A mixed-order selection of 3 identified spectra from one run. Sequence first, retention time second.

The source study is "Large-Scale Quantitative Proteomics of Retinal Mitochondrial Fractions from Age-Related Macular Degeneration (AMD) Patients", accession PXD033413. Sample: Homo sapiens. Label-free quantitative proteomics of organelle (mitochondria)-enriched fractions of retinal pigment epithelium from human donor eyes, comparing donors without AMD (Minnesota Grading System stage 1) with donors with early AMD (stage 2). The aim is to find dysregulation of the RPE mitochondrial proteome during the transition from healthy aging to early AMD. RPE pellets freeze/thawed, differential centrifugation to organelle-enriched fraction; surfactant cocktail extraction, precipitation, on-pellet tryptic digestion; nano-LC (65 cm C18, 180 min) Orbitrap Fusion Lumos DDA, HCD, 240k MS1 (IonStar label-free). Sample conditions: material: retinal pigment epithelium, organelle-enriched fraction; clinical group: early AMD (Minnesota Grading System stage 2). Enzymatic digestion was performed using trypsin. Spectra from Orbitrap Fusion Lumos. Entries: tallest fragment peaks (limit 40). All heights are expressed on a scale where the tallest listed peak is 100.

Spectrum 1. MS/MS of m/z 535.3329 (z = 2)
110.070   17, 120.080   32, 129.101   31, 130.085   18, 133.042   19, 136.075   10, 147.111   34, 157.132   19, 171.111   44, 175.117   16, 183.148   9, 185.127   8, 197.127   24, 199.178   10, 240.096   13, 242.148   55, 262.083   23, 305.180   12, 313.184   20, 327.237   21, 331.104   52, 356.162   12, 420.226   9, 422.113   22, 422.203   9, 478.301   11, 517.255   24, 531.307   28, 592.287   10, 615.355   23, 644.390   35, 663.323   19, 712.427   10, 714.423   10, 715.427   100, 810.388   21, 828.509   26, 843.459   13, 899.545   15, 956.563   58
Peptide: IGAIAIGDLVK, almost certain, 99%
Peak labels: {"129.10": "y1-H2O", "130.09": "y1-NH3", "147.11": "y1", "157.13": "int. AI-CO", "171.11": "b2", "185.13": "int. AI", "242.15": "b3", "313.18": "int. GAIA", "531.31": "y5", "644.39": "y6", "715.43": "y7", "828.51": "y8", "899.55": "y9", "956.56": "y10"}
Eluted at 96.1 min

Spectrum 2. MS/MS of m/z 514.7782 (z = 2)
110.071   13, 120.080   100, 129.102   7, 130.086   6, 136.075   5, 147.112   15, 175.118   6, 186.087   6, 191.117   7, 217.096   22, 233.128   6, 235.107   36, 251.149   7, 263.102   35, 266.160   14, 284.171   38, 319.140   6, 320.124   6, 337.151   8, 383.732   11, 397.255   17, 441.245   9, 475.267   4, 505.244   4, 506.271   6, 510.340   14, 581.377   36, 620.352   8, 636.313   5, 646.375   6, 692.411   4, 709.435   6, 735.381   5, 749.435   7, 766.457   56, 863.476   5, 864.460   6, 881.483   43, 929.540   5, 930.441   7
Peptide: FDGQALLHK, almost certain, 99%
Peak labels: {"110.07": "imm. H", "120.08": "imm. F", "129.10": "y1-H2O", "130.09": "y1-NH3", "147.11": "y1", "186.09": "int. GQ", "235.11": "a2", "251.15": "int. LH", "263.10": "b2", "266.16": "y2-H2O", "284.17": "y2", "320.12": "b3", "383.73": "y7^2", "397.26": "y3", "441.25": "y8^2", "506.27": "prec-NH3^2", "510.34": "y4", "581.38": "y5", "692.41": "y6-NH3", "709.44": "y6", "749.44": "y7-NH3", "766.46": "y7", "863.48": "y8-H2O", "864.46": "y8-NH3", "881.48": "y8"}
Eluted at 38.8 min

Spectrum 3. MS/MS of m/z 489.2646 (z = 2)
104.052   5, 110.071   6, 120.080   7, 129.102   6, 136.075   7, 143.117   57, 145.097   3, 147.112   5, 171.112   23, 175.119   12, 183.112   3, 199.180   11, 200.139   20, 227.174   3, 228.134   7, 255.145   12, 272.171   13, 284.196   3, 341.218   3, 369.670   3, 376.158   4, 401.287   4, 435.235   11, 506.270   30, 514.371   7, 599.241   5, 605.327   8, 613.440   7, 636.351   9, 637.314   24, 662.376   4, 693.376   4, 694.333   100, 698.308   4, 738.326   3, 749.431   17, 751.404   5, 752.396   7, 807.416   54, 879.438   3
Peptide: GILGMAYPR, almost certain, 99%
Peak labels: {"104.05": "imm. M", "136.08": "imm. Y", "143.12": "a2", "171.11": "b2", "175.12": "y1", "199.18": "int. IL-CO", "227.17": "int. IL", "255.15": "y2-NH3", "272.17": "y2", "284.20": "b3", "341.22": "b4", "435.24": "y3", "506.27": "y4", "637.31": "y5", "694.33": "y6", "807.42": "y7"}
Eluted at 72.7 min